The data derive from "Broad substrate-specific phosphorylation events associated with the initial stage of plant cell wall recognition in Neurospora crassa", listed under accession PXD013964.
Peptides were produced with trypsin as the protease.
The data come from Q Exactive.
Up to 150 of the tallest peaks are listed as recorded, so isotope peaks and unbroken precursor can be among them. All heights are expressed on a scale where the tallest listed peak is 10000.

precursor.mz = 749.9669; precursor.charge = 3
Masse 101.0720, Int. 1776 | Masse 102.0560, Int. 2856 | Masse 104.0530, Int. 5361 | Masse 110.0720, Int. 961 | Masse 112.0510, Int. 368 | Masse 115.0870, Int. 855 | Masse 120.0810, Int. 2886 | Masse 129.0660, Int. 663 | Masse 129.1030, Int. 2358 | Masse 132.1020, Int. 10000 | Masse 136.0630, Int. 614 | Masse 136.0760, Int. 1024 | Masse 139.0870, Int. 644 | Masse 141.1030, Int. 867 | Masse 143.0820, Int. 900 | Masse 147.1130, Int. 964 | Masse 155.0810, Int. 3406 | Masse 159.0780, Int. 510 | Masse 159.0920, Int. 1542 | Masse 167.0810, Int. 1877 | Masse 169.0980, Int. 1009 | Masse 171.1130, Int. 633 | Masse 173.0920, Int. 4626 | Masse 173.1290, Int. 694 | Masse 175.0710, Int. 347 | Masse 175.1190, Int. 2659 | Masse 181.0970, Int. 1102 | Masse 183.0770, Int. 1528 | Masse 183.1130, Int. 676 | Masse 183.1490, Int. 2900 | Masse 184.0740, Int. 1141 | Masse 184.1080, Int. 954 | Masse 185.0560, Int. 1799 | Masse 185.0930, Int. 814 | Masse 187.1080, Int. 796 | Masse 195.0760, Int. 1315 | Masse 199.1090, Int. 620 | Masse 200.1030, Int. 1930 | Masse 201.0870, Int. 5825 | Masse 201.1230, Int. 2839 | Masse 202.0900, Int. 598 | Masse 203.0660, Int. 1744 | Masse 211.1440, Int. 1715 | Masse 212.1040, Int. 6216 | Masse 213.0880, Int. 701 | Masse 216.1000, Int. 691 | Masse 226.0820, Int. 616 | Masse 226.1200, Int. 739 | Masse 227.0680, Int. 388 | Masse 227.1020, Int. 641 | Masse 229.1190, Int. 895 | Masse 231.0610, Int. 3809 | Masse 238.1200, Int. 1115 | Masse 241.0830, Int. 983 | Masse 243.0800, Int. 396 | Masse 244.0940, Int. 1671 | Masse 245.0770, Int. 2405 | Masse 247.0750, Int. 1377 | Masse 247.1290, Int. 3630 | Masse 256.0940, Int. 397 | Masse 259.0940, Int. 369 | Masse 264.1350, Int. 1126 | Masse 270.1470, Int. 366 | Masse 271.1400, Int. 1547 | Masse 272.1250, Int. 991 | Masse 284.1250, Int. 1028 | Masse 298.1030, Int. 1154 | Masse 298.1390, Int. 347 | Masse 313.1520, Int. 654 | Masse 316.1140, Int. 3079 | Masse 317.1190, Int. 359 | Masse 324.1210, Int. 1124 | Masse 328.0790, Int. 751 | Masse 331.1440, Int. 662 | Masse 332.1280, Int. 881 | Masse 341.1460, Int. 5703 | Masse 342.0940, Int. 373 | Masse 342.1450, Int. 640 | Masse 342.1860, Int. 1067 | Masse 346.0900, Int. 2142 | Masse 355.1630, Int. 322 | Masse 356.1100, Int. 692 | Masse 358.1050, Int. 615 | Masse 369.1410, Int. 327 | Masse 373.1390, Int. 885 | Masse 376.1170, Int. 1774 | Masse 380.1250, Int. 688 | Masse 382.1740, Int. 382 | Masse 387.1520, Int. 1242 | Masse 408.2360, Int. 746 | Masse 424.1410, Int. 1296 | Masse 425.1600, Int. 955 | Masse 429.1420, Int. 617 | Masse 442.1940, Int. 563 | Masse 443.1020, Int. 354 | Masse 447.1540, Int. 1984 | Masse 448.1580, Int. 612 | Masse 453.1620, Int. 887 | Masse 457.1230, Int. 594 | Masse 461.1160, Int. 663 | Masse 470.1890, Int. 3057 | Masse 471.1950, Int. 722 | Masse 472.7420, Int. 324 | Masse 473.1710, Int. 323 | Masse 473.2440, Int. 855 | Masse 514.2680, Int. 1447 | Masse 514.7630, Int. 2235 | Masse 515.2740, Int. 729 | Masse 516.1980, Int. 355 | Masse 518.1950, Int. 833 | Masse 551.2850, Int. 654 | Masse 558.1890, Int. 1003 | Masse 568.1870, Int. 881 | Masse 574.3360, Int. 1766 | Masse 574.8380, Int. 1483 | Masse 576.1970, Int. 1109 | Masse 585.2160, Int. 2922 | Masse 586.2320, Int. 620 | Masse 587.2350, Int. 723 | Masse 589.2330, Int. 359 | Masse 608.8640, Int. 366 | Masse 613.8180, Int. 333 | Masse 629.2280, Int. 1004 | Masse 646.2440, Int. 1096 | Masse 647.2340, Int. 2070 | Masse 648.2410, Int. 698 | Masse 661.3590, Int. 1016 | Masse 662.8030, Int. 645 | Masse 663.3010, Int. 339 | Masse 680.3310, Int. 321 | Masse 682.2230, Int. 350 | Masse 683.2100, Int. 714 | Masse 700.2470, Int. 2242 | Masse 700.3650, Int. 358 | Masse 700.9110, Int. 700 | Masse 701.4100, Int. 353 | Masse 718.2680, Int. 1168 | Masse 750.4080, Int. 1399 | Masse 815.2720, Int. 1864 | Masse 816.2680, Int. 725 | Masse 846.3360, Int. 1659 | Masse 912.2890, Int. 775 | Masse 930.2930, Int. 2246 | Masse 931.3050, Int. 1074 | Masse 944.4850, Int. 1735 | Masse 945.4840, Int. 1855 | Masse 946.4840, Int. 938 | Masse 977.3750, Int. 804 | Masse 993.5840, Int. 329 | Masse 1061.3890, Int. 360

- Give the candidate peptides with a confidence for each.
    AEMDEAAQMPLPNEEDDDDL, confident, 99%

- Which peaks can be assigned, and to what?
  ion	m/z
immonium Q	101.0720
immonium E	102.0560
immonium M	104.0530
y1	132.1020
a2	173.0920
b2-H2O	183.0770
b2	201.0870
b2 13C	202.0900
y2-H2O	229.1190
y2	247.1290
internal AAQ	271.1400
internal EAA	272.1250
internal DEA-H2O	298.1030
internal DEA	316.1140
internal DEA 13C	317.1190
internal AQM	331.1440
b3	332.1280
internal PNE	341.1460
internal MPL	342.1860
internal DDD	346.0900
internal EMD-H2O	358.1050
internal EMD	376.1170
internal DEAA	387.1520
b4-H2O	429.1420
b4	447.1540
b4 13C	448.1580
internal DDDD	461.1160
internal PNEE	470.1890
internal PNEE 13C	471.1950
internal PLPNE	551.2850
b5-H2O	558.1890
b5	576.1970
internal PNEED	585.2160
b6-H2O	629.2280
b6	647.2340
b6 13C	648.2410
internal PNEEDD	700.2470
b7	718.2680
b8	846.3360
b9	977.3750
y9	1061.3890

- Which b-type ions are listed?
  b2, b3, b4, b5, b6, b7, b8 and b9.

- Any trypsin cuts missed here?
  None were missed.

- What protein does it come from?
  GTP-binding nuclear protein GSP1/Ran (ran, Q7RVL0), residues 196 to 215.

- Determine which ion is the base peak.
  The ion y1 gives the peak at m/z 132.1020; it corresponds to the last residue (L), charge 1+.